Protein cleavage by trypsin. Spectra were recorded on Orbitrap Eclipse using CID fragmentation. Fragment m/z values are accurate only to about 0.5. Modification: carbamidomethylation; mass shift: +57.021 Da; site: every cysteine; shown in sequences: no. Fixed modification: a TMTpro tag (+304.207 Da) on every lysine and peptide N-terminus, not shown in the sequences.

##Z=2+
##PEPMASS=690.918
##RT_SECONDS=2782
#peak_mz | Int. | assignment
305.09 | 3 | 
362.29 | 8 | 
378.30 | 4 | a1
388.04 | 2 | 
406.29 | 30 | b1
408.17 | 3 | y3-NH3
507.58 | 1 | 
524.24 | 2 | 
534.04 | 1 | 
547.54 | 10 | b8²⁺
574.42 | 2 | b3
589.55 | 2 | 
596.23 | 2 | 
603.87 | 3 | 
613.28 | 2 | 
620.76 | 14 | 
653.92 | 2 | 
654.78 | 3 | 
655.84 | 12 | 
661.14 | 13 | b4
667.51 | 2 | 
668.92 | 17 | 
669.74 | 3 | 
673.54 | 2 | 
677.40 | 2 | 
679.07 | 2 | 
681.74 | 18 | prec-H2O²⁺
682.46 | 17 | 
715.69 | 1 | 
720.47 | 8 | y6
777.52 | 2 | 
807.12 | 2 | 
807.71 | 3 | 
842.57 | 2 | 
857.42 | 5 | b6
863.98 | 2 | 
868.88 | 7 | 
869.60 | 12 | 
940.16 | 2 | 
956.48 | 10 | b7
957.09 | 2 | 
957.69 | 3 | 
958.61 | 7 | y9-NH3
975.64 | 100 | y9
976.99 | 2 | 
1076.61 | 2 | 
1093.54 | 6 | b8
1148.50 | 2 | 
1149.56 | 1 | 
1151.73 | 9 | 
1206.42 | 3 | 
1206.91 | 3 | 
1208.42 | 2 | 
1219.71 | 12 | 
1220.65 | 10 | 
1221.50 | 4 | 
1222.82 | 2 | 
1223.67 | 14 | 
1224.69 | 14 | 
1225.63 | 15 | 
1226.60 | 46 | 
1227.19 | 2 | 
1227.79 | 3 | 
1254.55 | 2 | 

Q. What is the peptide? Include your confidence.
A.
1. TPASPVVHIR, high, 99%

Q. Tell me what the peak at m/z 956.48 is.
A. The signal at m/z 956.48 is annotated b7: the first 7 residues (TPASPVV), charge 1+.

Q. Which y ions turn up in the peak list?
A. y6 and y9.

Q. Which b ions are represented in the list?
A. b1, b3, b4, b6, b7 and b8.